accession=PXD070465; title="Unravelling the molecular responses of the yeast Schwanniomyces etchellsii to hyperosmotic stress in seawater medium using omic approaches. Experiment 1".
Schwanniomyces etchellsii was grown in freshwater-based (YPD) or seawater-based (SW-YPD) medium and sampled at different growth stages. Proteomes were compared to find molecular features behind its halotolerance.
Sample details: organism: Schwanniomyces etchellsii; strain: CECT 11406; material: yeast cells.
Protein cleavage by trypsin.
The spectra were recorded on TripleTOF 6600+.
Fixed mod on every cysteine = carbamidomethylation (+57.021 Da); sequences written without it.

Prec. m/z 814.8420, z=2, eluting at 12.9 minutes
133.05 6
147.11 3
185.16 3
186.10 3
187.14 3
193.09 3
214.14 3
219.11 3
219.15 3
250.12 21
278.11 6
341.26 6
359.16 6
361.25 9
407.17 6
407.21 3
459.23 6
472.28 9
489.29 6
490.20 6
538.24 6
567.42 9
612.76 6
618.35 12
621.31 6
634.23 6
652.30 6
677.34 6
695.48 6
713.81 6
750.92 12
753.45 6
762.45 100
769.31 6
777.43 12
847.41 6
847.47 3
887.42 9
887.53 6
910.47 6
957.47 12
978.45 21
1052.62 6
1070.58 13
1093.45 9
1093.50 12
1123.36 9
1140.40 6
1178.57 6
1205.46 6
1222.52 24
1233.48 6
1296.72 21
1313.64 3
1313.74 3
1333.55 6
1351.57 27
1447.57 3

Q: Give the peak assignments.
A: 147.11: y1; 361.25: y3; 489.29: y4; 618.35: y5; 847.41: y7; 978.45: y8; 1093.50: y9; 1222.52: y10; 1351.57: y11; 278.11: b2; 1140.40: b9; 472.28: y4-NH3; 538.24: y9-H2O++; 1333.55: y11-H2O; 1123.36: b9-NH3; 250.12: a2; 359.16: EQT internal

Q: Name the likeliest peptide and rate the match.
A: NYEEDMNDEQTIK
Reliability: almost certain
Alternative assignments: none in contention